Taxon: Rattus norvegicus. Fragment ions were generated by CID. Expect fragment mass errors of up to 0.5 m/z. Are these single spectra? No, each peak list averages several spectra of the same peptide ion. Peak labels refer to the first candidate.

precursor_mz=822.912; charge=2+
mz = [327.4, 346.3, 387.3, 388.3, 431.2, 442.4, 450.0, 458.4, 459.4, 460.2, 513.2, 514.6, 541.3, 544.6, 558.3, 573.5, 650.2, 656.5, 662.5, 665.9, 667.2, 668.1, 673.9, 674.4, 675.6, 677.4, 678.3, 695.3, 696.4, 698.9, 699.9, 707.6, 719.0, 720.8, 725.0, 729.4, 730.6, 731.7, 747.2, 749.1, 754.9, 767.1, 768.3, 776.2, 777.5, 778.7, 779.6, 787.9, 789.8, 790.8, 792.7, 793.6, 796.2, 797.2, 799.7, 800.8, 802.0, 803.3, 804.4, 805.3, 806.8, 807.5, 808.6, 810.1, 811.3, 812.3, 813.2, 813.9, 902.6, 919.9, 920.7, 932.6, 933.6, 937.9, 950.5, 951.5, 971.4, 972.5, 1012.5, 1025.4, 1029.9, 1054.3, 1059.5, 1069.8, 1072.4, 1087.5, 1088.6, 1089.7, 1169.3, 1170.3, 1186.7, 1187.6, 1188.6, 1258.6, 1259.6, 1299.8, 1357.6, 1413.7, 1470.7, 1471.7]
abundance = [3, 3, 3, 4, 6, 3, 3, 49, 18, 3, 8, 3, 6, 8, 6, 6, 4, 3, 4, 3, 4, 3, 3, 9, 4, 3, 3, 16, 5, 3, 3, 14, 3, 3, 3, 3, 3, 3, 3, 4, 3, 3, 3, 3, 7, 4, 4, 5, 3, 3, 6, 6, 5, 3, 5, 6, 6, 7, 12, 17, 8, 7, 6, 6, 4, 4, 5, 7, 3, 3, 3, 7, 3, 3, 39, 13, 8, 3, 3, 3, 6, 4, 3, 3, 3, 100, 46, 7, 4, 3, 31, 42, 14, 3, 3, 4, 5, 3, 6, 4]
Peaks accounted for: 387.3 [y3 +VIR], 458.4 [y4 +A], 573.5 [y5 +D], 674.4 [y6 +T], 950.5 [y8 +EF], 1087.5 [y9 +H], 1186.7 [y10 +V], 1299.8 [y11 +L], 1413.7 [y12 +N], 707.6 [y12²⁺], 558.3 [b5], 695.3 [b6 +H], 971.4 [b8 +EF], 1072.4 [b9 +T], 1187.6 [b10 +D], 1258.6 [b11 +A], 1357.6 [b12 +V], 1470.7 [b13 +I], 804.4 [y7-NH3], 932.6 [y8-H2O], 541.3 [b5-NH3], 677.4 [b6-H2O], 678.3 [b6-NH3], 431.2 [a4], 675.6 [y6 M+1], 696.4 [b6 M+1], 951.5 [y8 M+1], 972.5 [b8 M+1], 1088.6 [y9 M+1], 1188.6 [b10 M+1], 1471.7 [b13 M+1]
Candidate peptides:
1. AC[Carbamidomethyl]NLVHEFTDAVIR (0.99)
Protein: Cytochrome P450 4F1 (Cyp4f1, P33274) | Location: 259-272 | Organism: Rattus norvegicus | Order not fixed by the main ion series: A1-C2, E7-F8